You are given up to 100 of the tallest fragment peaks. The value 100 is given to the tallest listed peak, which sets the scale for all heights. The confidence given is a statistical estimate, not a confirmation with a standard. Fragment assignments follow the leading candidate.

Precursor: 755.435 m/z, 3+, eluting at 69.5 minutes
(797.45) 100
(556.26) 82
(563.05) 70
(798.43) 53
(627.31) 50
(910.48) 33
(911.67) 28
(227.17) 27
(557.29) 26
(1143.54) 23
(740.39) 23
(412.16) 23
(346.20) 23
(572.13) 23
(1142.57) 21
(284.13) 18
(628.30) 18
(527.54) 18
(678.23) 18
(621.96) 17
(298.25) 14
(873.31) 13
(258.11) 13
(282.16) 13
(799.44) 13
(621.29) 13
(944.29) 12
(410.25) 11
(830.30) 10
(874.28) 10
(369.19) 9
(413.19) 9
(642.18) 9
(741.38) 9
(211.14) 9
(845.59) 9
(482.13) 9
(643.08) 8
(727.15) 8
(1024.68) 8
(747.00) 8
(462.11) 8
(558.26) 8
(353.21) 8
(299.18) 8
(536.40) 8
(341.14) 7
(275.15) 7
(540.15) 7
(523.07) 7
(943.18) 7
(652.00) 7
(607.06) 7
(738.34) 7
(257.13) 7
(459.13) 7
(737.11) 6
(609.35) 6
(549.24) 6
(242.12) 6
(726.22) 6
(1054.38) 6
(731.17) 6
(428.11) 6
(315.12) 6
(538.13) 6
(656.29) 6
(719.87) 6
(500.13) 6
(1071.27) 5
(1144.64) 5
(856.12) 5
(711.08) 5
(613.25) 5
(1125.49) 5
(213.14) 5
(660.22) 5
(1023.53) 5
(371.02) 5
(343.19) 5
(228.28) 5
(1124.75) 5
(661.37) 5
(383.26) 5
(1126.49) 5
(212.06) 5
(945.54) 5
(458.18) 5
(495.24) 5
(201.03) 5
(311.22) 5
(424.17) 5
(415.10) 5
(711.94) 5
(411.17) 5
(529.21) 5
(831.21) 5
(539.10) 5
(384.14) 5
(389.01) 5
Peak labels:
275.15  y2
346.20  y3
459.13  y4
556.26  y5
627.31  y6
740.39  y7
797.45  y8
910.48  y9
1023.53  y10
227.17  b2
298.25  b3
412.16  b4
726.22  b7
873.31  b8
1142.57  b11
572.13  b11++
621.29  b12++
678.23  b13++
257.13  y2-H2O
258.11  y2-NH3
609.35  y6-H2O
549.24  b6-NH3
563.05  b11-H2O++
413.19  b4 M+1
557.29  y5 M+1
628.30  y6 M+1
741.38  y7 M+1
798.43  y8 M+1
Candidate peptides:
* LIANPGC[Carbamidomethyl]FPTAVLLGLAPLAQK, high, 99%
Elemental formula: C105H174N26O27S; Intensity explained: 56%; Cleavages seen: 15 of 21; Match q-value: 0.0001; Organism: Bacillus subtilis; Residues whose order the peaks leave open: P5-C7, P9-A11, Q21-K22

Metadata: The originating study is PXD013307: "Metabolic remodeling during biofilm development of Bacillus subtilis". This sample is of Bacillus subtilis subsp. subtilis NCIB 3610 = ATCC 6051 = DSM 10 origin. The sample: strain: NCIB 3610; material: pellicle biofilm cells; time: 28 h. Cleaved with trypsin. Fragmentation: HCD. Fragments were measured at unit resolution, so match them within 0.5 m/z.